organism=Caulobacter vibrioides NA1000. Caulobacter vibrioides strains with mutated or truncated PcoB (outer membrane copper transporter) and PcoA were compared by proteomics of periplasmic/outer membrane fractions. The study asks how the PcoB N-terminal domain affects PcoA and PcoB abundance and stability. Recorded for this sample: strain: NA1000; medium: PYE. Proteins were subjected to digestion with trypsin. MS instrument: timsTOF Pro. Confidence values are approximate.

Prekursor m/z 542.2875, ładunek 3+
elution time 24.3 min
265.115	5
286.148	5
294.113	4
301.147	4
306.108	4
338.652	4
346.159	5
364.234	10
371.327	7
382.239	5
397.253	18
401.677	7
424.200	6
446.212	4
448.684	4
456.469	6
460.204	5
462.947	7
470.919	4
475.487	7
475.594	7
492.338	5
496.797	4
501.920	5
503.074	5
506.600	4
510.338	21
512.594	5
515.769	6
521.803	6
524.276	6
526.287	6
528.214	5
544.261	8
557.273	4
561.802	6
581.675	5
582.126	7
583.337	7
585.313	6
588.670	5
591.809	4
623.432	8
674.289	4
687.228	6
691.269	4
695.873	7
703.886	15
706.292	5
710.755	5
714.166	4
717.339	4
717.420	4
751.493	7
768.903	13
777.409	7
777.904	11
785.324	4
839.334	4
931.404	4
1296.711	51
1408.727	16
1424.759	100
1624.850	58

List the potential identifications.
AEQMREEQLLLHK
Match probability: 99%

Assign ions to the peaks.
m/z 1424.759: y(11)
m/z 1624.850: precursor
m/z 1296.711: y(10)
m/z 510.338: y(4)
m/z 397.253: y(3)
m/z 703.886: y(11)-H2O++
m/z 768.903: y(12)-NH3++
m/z 777.904: y(12)++ 13C
m/z 364.234: int. LLH
m/z 623.432: y(5)
m/z 751.493: y(6)
m/z 583.337: y(9)++
m/z 475.594: y(11)+++
m/z 777.409: y(12)++
m/z 286.148: int. RE
m/z 301.147: a(3)